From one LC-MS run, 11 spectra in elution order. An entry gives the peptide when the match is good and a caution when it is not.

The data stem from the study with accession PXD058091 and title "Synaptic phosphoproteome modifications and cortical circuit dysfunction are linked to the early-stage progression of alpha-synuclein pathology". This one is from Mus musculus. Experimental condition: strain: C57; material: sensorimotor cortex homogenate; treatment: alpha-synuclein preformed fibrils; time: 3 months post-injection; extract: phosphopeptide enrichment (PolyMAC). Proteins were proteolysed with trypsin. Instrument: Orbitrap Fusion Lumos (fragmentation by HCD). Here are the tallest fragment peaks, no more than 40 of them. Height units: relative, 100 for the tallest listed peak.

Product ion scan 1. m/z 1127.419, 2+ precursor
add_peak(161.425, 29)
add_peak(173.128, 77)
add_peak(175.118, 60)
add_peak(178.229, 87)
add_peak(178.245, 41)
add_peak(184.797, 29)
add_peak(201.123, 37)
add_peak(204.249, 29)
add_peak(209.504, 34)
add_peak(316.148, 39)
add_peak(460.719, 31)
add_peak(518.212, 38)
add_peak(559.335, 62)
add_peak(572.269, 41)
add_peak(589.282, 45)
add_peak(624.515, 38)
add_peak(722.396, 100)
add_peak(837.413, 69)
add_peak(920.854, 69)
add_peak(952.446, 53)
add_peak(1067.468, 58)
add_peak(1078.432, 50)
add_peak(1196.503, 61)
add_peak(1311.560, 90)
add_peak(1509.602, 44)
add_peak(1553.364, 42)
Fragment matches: 722.396 (y5+) | 1311.560 (y10+) | 173.128 (a2+) | 920.854 (y15-H3PO4++) | 837.413 (y6+) | 559.335 (y4+) | 1196.503 (y9+) | 175.118 (y1+) | 1067.468 (y8+) | 952.446 (y7+) | 1078.432 (p-H3PO4++) | 1509.602 (y12-H3PO4+) | 316.148 (b3+) | 518.212 (b5+) | 201.123 (b2+)
Assignment: SLDSDES(ph)EDEDDDYQQKR
Certainty: good
Monoisotopic mass: 2252.8230 Da; Protein match: 28 kDa heat- and acid-stable phosphoprotein (Pdap1, Q3UHX2)

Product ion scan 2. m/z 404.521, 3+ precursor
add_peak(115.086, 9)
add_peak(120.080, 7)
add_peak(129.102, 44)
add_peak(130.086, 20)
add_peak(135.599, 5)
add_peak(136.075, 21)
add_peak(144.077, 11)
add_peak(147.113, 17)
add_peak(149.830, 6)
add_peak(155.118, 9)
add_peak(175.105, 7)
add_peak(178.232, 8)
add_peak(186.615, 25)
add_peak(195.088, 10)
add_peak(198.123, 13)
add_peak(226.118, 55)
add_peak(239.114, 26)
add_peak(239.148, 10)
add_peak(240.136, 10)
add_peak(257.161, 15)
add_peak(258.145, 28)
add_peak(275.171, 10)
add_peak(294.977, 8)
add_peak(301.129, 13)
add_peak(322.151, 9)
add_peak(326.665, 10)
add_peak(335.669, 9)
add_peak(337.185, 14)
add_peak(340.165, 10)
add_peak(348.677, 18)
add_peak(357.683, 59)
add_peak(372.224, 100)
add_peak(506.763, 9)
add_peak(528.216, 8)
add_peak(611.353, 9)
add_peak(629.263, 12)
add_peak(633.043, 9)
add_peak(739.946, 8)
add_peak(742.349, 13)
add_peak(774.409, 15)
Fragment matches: 372.224 (y3+) | 226.118 (PQ internal) | 129.102 (y1-H2O+) | 258.145 (y2-NH3+) | 239.114 (TH internal) | 186.615 (y3++) | 136.075 (immonium Y) | 130.086 (y1-NH3+) | 147.113 (y1+) | 257.161 (y2-H2O+) | 774.409 (y7-H3PO4+) | 198.123 (PQ-CO internal) | 301.129 (HY internal) | 742.349 (b7-H3PO4+) | 629.263 (b6-H3PO4+) | 275.171 (y2+) | 340.165 (b3+) | 611.353 (y6-H3PO4+) | 506.763 (y9-H3PO4++) | 322.151 (b3-H2O+) | 175.105 (a2+)
Assignment: TTHYGS(ph)LPQK
Certainty: good
Monoisotopic mass: 1210.5384 Da; Protein match: Myelin basic protein (Mbp, P04370)

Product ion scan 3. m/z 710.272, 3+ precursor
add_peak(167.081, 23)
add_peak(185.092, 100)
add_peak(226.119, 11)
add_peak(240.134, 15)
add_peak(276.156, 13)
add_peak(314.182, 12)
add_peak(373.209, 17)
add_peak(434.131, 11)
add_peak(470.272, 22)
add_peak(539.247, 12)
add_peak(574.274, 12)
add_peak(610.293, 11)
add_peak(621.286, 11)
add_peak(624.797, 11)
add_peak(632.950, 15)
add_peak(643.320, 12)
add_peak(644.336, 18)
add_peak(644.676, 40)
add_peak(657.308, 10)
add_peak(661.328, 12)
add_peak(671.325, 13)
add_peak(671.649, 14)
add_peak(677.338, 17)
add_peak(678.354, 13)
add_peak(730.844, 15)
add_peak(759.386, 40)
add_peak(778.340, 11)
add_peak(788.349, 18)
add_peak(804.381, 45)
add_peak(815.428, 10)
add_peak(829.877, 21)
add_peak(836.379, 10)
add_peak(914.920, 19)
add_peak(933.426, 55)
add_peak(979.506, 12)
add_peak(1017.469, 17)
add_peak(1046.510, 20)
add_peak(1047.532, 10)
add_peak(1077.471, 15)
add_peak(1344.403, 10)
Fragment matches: 933.426 (y8+) | 804.381 (y7+) | 1046.510 (y9+) | 574.274 (y10++) | 624.797 (y11++)
Assignment: ESS(ph)DS(ph)TNTTIEDEDAKAR
Certainty: speculative
Alternative assignments: ES(ph)SDS(ph)TNTTIEDEDAKAR, speculative; ES(ph)S(ph)DSTNTTIEDEDAKAR, speculative; ESS(ph)DST(ph)NTTIEDEDAKAR, speculative
The doubt is over which residue is modified.

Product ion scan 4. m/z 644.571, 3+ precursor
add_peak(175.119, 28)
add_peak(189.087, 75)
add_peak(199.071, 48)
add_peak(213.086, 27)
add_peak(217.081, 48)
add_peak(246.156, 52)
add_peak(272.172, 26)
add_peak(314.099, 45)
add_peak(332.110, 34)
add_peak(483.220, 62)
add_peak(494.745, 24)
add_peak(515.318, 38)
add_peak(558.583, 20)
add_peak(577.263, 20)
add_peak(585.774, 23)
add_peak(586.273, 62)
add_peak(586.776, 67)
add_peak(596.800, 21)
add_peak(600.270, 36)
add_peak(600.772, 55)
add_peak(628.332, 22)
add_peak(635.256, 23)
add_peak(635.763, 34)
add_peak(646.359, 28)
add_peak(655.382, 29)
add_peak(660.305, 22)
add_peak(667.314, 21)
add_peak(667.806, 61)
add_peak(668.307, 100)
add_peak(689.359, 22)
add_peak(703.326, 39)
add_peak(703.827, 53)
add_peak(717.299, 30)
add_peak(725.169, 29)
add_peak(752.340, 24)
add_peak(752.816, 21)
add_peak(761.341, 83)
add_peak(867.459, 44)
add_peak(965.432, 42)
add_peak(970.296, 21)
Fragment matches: 189.087 (a2+) | 246.156 (y2+) | 199.071 (b2-H2O+) | 217.081 (b2+) | 314.099 (b3-H2O+) | 332.110 (b3+) | 175.119 (y1+) | 689.359 (y6+)
Assignment: DTDAYS(ph)DLS(ph)DGEKEAR
Certainty: tentative
Alternative assignments: DTDAY(ph)S(ph)DLSDGEKEAR, speculative; DTDAY(ph)SDLS(ph)DGEKEAR, speculative
The doubt is over which residue is modified.
Protein match: Protein FAM131B (Fam131b, Q3TY60)

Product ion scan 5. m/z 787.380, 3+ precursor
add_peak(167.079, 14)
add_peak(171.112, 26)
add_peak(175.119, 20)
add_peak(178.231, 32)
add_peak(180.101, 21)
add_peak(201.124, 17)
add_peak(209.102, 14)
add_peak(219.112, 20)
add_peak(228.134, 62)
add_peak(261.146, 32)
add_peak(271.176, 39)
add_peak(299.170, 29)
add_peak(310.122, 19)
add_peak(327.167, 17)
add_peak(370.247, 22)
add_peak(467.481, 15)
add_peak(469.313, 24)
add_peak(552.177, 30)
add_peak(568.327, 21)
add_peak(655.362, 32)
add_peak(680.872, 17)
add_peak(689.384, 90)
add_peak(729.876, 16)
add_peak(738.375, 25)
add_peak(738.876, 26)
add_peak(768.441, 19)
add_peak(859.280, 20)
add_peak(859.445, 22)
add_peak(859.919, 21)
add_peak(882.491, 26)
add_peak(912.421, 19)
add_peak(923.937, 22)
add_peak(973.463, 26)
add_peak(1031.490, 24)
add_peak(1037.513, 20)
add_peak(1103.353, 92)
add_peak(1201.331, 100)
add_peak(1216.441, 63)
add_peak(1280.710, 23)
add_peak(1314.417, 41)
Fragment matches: 689.384 (y13++) | 228.134 (b3+) | 271.176 (a4+) | 655.362 (y6+) | 299.170 (b4+) | 882.491 (y8+) | 171.112 (b2+) | 1031.490 (y19++) | 1280.710 (y12+) | 568.327 (y5+) | 859.919 (y16++) | 768.441 (y7+) | 680.872 (y13-NH3++)
Assignment: LGGAVEDSSS(ph)PPSTLNLSGAHRK
Certainty: tentative
Alternative assignments: LGGAVEDS(ph)SSPPSTLNLSGAHRK, speculative; LGGAVEDSS(ph)SPPSTLNLSGAHRK, speculative
The doubt is over which residue is modified.
Protein match: Caytaxin (Atcay, Q8BHE3)

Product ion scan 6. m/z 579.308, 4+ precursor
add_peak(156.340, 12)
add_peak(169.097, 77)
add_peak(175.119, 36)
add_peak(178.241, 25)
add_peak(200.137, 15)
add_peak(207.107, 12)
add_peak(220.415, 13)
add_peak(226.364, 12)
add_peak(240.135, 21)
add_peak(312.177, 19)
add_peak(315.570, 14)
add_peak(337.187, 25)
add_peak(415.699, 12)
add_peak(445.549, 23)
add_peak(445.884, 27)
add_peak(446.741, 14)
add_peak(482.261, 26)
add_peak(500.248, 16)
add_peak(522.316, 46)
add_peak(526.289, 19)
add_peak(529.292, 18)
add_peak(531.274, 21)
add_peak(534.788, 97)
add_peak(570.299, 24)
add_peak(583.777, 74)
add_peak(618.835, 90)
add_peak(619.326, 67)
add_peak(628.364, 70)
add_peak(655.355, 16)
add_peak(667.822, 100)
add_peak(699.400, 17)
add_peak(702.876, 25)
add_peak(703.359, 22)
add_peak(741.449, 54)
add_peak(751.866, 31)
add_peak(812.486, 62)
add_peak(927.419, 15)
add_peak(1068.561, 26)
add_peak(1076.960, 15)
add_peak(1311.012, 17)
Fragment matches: 667.822 (y12++) | 534.788 (y10-H3PO4++) | 618.835 (y12-H3PO4++) | 169.097 (AP internal) | 583.777 (y10++) | 628.364 (b6+) | 812.486 (b8+) | 741.449 (b7+) | 522.316 (y4+) | 175.119 (y1+) | 751.866 (y14++) | 445.884 (y12+++ isotope) | 1068.561 (y10-H3PO4+) | 337.187 (APAP internal) | 702.876 (y14-H3PO4++) | 445.549 (y12+++) | 240.135 (APA internal) | 312.177 (y2+) | 529.292 (b5+) | 200.137 (b2+) | 927.419 (y7+)
Assignment: AKSELVLAPAPAPAATHS(ph)PLHR
Certainty: good
Alternative assignments: AKSELVLAPAPAPAAT(ph)HSPLHR, speculative
The doubt is over which residue is modified.
Monoisotopic mass: 2313.1995 Da; Protein match: Sphingosine kinase 2 (Sphk2, Q9JIA7)

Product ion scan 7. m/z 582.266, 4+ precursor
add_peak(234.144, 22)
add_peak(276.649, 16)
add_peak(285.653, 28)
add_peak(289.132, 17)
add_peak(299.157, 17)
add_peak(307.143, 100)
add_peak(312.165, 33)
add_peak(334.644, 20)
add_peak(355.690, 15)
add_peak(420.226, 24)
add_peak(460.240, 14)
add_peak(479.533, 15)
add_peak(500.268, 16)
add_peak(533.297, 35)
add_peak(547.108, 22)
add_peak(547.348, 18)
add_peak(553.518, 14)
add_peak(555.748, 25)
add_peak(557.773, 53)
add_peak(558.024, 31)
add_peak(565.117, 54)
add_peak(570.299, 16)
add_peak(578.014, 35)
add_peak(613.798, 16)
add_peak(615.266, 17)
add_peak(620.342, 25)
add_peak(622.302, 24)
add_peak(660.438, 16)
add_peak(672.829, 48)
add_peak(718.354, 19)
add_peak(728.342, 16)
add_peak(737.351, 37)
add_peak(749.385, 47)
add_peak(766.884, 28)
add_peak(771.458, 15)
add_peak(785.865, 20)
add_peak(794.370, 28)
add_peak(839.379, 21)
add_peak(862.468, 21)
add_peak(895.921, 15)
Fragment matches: 307.143 (y2+) | 672.829 (y11++) | 749.385 (y6+) | 737.351 (y12++) | 578.014 (p-NH3++++) | 285.653 (b5-H3PO4++) | 794.370 (y13++) | 620.342 (y5+) | 622.302 (y10++) | 420.226 (y3+) | 862.468 (y7+) | 334.644 (b5++) | 785.865 (y13-NH3++) | 289.132 (y2-H2O+) | 615.266 (b11-H3PO4++) | 728.342 (y12-H2O++) | 570.299 (b5-H3PO4+) | 500.268 (y8++)
Assignment: RKTS(ph)DANETEDHLESLIC(cam)K
Certainty: tentative
Alternative assignments: RKT(ph)SDANETEDHLESLIC(cam)K, speculative
The doubt is over which residue is modified.
Protein match: Nuclear cap-binding protein subunit 1 (Ncbp1, Q3UYV9)

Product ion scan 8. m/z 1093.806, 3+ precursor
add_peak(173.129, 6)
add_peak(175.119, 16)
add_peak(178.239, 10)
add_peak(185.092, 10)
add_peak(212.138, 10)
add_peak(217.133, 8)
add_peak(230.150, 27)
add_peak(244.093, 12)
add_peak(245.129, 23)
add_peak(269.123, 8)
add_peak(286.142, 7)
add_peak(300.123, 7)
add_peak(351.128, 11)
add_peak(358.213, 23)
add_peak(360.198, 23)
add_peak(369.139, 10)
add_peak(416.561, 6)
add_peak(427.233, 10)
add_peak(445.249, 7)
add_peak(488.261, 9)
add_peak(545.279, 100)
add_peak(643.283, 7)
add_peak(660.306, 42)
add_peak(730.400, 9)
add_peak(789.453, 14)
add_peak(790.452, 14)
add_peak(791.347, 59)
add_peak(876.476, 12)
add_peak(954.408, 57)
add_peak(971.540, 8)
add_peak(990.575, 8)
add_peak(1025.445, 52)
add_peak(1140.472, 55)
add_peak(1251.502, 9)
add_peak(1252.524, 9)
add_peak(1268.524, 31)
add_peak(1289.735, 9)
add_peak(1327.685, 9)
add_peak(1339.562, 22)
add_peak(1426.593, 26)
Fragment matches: 545.279 (y5+) | 791.347 (y7+) | 954.408 (y8+) | 1140.472 (y10+) | 1025.445 (y9+) | 660.306 (y6+) | 1268.524 (y11+) | 230.150 (TK internal) | 1426.593 (y13+) | 358.213 (PFI internal) | 360.198 (y3+) | 245.129 (PF internal) | 1339.562 (y12+) | 175.119 (y1+) | 789.453 (b7+) | 876.476 (b8+) | 244.093 (QD internal) | 212.138 (TK-H2O internal) | 185.092 (b2-H2O+) | 1251.502 (y11-NH3+) | 488.261 (y4+) | 217.133 (PF-CO internal) | 286.142 (b3-H2O+) | 643.283 (y6-NH3+)
Assignment: TTTKPFISITAQS(ph)S(ph)TESAQDAYMDGQGQR
Certainty: speculative
Alternative assignments: TTTKPFISIT(ph)AQS(ph)STESAQDAYMDGQGQR, speculative; TTTKPFISIT(ph)AQSS(ph)TESAQDAYMDGQGQR, speculative; TTTKPFISITAQS(ph)ST(ph)ESAQDAYMDGQGQR, speculative
The doubt is over which residue is modified.

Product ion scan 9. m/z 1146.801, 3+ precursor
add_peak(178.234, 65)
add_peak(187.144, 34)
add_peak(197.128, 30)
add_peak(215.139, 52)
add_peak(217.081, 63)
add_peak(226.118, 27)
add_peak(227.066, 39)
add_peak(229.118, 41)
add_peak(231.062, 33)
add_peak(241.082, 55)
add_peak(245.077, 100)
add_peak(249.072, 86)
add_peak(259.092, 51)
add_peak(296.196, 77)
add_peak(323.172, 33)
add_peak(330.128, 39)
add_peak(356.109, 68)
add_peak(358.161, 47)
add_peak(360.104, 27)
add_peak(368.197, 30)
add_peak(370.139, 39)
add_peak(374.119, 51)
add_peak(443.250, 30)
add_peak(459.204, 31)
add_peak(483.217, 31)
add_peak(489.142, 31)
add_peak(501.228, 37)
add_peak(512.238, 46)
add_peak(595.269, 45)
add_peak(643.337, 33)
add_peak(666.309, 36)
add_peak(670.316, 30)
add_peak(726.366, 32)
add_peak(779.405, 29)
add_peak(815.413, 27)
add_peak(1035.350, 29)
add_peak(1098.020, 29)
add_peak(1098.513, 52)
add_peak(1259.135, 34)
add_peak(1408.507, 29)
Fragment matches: 249.072 (y2+) | 296.196 (b3-H2O+) | 356.109 (DEE-H2O internal) | 215.139 (b2+) | 374.119 (DEE internal) | 358.161 (VEE internal) | 330.128 (EEA internal) | 187.144 (a2+) | 231.062 (y2-H2O+) | 726.366 (b7-H2O+) | 489.142 (y4-H2O+) | 443.250 (b4+) | 197.128 (b2-H2O+) | 360.104 (y3-H2O+) | 815.413 (b8+)
Assignment: LTVEEATASVSEGGGLQGIS(ph)M(ox)KDSDEEDEEDD
Certainty: speculative
Alternative assignments: LTVEEATASVSEGGGLQGISM(ox)KDS(ph)DEEDEEDD, speculative; LTVEEATASVS(ph)EGGGLQGISM(ox)KDSDEEDEEDD, speculative; LTVEEATAS(ph)VSEGGGLQGISM(ox)KDSDEEDEEDD, speculative
The doubt is over which residue is modified.

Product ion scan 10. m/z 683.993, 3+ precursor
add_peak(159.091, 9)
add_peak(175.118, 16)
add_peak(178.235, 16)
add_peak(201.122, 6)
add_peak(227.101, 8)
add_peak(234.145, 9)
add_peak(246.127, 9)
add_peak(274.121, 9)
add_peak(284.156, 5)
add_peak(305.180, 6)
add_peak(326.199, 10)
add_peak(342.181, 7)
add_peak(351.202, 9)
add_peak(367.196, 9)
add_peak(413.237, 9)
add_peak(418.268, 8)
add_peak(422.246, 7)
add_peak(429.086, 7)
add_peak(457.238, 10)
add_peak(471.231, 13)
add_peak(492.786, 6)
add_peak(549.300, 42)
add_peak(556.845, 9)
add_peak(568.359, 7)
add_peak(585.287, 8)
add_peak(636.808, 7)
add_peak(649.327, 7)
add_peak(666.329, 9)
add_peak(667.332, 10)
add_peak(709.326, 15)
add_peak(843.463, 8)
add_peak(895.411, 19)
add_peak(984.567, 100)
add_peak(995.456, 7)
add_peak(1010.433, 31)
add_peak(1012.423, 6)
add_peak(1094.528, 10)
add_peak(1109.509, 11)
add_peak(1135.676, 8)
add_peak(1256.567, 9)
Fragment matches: 549.300 (y5+) | 1010.433 (y8+) | 895.411 (y7+) | 709.326 (y6+) | 471.231 (b7++) | 1109.509 (y9+) | 666.329 (b5+) | 1256.567 (y10+) | 159.091 (immonium W) | 351.202 (y3+) | 568.359 (b5-H3PO4+) | 422.246 (b7-H3PO4++)
Assignment: T(ph)KRSIQFVDWC(cam)PTGFK
Certainty: tentative
Alternative assignments: TKRS(ph)IQFVDWC(cam)PTGFK, tentative
The doubt is over which residue is modified.

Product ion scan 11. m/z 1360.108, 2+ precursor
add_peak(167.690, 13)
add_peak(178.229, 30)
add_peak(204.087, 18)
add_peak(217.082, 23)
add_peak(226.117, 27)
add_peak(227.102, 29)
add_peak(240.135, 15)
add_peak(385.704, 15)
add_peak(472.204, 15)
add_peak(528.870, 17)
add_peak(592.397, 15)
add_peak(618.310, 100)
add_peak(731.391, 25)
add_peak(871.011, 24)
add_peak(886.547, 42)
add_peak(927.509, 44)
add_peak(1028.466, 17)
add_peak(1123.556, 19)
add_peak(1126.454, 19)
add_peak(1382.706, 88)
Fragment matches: 618.310 (y6+) | 1382.706 (y14+) | 927.509 (y9+) | 227.102 (EP internal) | 731.391 (y7+) | 217.082 (SE internal) | 1126.454 (b11-H3PO4+) | 240.135 (PAA internal) | 472.204 (PSSAE internal)
Assignment: GS(ph)GS(ph)VDETLFALPAASEPVIPSSAEK
Certainty: speculative
Alternative assignments: GS(ph)GSVDET(ph)LFALPAASEPVIPSSAEK, speculative; GSGS(ph)VDET(ph)LFALPAASEPVIPSSAEK, speculative
The doubt is over which residue is modified.